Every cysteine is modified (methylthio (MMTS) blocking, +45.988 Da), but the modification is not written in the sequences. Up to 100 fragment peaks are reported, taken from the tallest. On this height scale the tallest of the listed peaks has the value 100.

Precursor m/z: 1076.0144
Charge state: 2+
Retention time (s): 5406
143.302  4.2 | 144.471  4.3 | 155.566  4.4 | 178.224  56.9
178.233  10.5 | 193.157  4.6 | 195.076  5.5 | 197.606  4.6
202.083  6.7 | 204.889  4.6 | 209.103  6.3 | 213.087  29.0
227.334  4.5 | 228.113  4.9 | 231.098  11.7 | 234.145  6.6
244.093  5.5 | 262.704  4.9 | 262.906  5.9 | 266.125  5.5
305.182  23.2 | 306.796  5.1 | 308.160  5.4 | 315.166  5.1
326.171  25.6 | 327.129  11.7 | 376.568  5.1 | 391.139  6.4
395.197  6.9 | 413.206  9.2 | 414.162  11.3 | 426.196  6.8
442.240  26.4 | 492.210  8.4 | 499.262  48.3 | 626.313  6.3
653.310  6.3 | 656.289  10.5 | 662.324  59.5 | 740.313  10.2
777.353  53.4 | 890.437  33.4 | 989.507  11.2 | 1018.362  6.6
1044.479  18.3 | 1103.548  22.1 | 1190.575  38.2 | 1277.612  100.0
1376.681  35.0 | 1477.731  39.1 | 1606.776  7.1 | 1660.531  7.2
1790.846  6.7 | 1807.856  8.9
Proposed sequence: ETLSNETVSSNVIDYGHASK (99%)
Precursor mass error: +0.7 ppm
Residues the ladder does not order: E1-T2, S4-N5, S19-K20
Marked peaks: 1277.61 -> y12 | 662.32 -> y6 | 777.35 -> y7 | 499.26 -> y5 | 1477.73 -> y14 | 1190.58 -> y11 | 1376.68 -> y13 | 890.44 -> y8 | 213.09 -> b2-18 | 442.24 -> y4 | 326.17 -> b3-18 | 305.18 -> y3 | 1103.55 -> y10 | 231.10 -> b2 | 989.51 -> y9 | 656.29 -> b6-18 | 413.21 -> b4-18 | 1807.86 -> y17 | 1606.78 -> y15 | 202.08 -> internal SN | 234.15 -> y2 | 209.10 -> internal HA | 244.09 -> internal NE | 266.13 -> internal GHA | 315.17 -> internal LSN

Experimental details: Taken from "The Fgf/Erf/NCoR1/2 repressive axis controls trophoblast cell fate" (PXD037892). Organism(s): Mus musculus. The digest was prepared with trypsin. For these spectra the fragmentation method was HCD.